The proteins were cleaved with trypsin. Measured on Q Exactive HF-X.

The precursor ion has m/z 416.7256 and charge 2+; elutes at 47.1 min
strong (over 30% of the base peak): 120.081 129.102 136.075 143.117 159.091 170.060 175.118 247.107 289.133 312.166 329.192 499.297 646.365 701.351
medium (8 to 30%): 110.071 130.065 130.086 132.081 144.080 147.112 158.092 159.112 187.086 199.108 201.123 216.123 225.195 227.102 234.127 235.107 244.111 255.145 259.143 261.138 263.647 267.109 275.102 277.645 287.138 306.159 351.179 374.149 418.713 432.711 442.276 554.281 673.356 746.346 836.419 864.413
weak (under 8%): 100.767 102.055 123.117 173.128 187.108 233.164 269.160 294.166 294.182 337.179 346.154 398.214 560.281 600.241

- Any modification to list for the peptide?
  No, there is none to report.

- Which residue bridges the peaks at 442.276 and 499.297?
  A residue mass of 57.021, that of glycine (G), matches the observed gap of 57.021.

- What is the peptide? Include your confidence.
  1. WFGLPGR (99%)

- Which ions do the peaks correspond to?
  120.081 [imm F], 158.092 [y1-NH3], 159.091 [imm W], 175.118 [y1], 306.159 [a2], 312.166 [y3-NH3], 329.192 [y3], 442.276 [y4], 499.297 [y5], 646.365 [y6]